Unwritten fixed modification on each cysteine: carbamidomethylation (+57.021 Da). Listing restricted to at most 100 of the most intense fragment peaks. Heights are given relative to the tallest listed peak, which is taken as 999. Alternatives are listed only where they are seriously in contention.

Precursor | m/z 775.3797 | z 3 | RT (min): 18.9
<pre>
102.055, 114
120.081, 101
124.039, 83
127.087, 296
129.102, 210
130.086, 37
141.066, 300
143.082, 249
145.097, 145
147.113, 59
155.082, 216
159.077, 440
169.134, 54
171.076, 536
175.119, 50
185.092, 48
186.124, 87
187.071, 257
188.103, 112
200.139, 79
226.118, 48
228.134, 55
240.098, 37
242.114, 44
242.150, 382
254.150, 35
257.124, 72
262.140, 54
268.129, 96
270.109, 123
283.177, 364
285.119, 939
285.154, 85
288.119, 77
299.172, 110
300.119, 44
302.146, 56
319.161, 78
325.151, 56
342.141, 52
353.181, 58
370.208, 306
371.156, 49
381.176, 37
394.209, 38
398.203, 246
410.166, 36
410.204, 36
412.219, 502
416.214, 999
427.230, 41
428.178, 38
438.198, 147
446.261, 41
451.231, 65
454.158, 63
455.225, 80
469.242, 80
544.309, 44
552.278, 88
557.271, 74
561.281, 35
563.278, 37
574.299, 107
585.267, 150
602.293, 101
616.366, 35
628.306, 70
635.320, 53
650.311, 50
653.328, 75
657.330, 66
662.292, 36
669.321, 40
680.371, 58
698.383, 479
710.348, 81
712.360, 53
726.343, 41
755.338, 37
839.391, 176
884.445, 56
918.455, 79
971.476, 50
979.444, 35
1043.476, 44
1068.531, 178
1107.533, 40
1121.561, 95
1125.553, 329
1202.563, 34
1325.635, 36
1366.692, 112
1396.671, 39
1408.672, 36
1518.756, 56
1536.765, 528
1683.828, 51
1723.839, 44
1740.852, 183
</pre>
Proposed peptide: GEP[+15.9949]GNIGFP[+15.9949]GP[+15.9949]KGPSGEPGKPGDK, favoured
Measured neutral mass: 2323.117 Da
Fragment ions: 416.214 y4, 285.119 P[+15.9949]GN internal, 1536.765 y16, 412.219 P[+15.9949]GP[+15.9949]K internal, 698.383 y7, 159.077 a2, 283.177 KGP internal, 1125.553 y12, 370.208 KGPS internal, 187.071 b2, 398.203 y4-H2O, 129.102 y1-H2O, 1740.852 y18, 1068.531 y11, 270.109 PGD internal, 102.055 imm(E), 1366.692 y14, 299.172 GP[+15.9949]K internal, 120.081 imm(F), 602.293 P[+15.9949]GNIGF internal, 552.278 PGKPGD internal, 285.154 GNI internal, 469.242 P[+15.9949]GP[+15.9949]KG internal, 455.225 P[+15.9949]GNIG internal, 319.161 y3, 454.158 b5-NH3, 147.113 y1, 680.371 y7-H2O, 1518.756 y16-H2O, 884.445 y9, 262.140 y2, 712.360 y15^2, 1683.828 y17, 971.476 y10, 371.156 PSGE internal, 300.119 b3, 544.309 y5, 242.114 GPS internal, 1723.839 y18-NH3, 1107.533 y12-H2O, 563.278 y12^2, 130.086 y1-NH3

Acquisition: Organism(s): Equus caballus. The digestion used trypsin. Recorded on Q Exactive.